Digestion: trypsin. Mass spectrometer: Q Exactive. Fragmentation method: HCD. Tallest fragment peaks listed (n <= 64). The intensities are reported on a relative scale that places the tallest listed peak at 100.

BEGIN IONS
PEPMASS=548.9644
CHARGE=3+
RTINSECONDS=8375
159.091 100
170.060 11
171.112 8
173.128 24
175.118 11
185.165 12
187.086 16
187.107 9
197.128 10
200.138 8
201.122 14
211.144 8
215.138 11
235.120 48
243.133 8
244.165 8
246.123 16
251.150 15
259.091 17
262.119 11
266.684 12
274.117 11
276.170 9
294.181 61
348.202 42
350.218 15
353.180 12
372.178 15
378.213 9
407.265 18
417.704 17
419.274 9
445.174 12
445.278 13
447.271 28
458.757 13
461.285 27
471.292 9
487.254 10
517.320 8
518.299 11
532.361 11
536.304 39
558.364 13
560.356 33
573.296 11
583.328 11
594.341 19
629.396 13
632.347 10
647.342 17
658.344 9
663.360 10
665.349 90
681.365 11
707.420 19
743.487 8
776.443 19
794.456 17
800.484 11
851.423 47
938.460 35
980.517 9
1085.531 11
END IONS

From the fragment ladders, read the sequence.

At charge 3+, a precursor m/z of 548.9644 gives a neutral mass of 1643.871 Da.

Reading from the C-terminal end, the y series starts at water plus a proton (19.018):
y2 294.181: +275.163 = possibly F + K (order not shown)
y3 407.265: +113.084 = L/I
y4 536.304: +129.039 = E
y5 665.349: +129.045 = E
y6 851.423: +186.074 = W
y7 938.460: +87.037 = S
y8 1085.531: +147.071 = F
How far from the last y ion to MH+? 559.35 = a gap that this step does not resolve

b ladder, starting at 1.007 for a proton, read from the N-terminus:
b2 211.144: +210.137 = possibly L/I + P (order not shown)
b3 348.202: +137.058 = H
b4 461.285: +113.083 = L/I
b5 560.356: +99.071 = V
b6 707.420: +147.064 = F
b7 794.456: +87.036 = S
b8 980.517: +186.061 = W

So far the sequence reads [210.137]HLVFSWEEL[275.163], with masses in place of the unread parts. Mass does not tell L from I, so L stands for either.

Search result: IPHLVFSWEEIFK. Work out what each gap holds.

The gap of 210.137 is IP, calculated 210.137.
The gap of 275.163 is FK, calculated 275.163.
Total: 1643.871 Da calculated, 1643.871 Da from the precursor.

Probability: 99%
Matched peaks: 159.091 [W immonium], 211.144 [b2], 215.138 [internal EI-CO], 235.120 [internal PH], 243.133 [internal EI], 246.123 [internal SW-CO], 251.150 [internal HL], 259.091 [internal EE], 274.117 [internal SW], 276.170 [y2-H2O], 294.181 [y2], 348.202 [b3], 350.218 [internal HLV], 372.178 [internal EEI], 407.265 [y3], 417.704 [y6-NH3²⁺], 445.174 [internal WEE], 447.271 [internal PHLV], 461.285 [b4], 518.299 [y4-H2O], 532.361 [a5], 536.304 [y4], 560.356 [b5], 594.341 [internal PHLVF], 647.342 [y5-H2O], 665.349 [y5], 707.420 [b6], 776.443 [b7-H2O], 794.456 [b7], 851.423 [y6], 938.460 [y7], 980.517 [b8], 1085.531 [y8]